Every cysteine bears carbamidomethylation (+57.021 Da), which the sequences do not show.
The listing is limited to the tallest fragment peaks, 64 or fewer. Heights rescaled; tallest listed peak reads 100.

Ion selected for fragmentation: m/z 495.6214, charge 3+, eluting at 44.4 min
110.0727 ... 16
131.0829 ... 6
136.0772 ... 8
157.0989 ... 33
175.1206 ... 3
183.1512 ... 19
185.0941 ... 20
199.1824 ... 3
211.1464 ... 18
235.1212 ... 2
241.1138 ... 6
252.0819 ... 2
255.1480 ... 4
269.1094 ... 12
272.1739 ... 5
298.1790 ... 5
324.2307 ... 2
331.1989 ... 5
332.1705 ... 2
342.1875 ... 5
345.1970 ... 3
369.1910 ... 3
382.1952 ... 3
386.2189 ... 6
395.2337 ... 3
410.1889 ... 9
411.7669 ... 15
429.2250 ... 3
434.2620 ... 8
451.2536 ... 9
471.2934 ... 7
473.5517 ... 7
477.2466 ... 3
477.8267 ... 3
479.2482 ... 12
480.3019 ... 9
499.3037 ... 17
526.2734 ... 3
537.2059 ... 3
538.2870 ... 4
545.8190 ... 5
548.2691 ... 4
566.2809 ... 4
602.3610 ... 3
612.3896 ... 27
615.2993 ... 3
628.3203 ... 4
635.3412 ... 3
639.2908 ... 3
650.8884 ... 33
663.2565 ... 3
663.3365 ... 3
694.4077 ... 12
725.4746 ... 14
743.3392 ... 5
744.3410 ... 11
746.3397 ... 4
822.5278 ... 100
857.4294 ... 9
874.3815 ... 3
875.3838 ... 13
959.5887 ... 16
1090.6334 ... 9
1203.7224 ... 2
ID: PSPIMHPLILNPR
Confidence in the match: 99%
Mods: none; Elemental formula: C68H113N19O16S; Calculated monoisotopic mass: 1483.8333 Da; Matched intensity: 76%; Precursor neutral mass: 1483.842 Da; Residues whose order the peaks leave open: none
Peak annotations:
mz,ion
110.0727,immonium H
157.0989,a2
175.1206,y1
183.1512,int PI-CO
185.0941,b2
211.1464,int PI
235.1212,int HP
241.1138,int MH-CO
255.1480,y2-NH3
269.1094,int MH
272.1739,y2
298.1790,int SPI
324.2307,int PLI
332.1705,b6²⁺
342.1875,int PIM
369.1910,y3-NH3
382.1952,int IMH
386.2189,y3
395.2337,b4
411.7669,y7²⁺
434.2620,y11³⁺
479.2482,int PIMH
480.3019,y8²⁺
499.3037,y4
526.2734,b5
545.8190,y9²⁺
602.3610,y10²⁺
612.3896,y5
635.3412,a6
650.8884,y11²⁺
663.3365,b6
694.4077,y12²⁺
725.4746,y6
822.5278,y7
959.5887,y8
1090.6334,y9
1203.7224,y10

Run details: The sample under study is from Homo sapiens. Fragmented using HCD.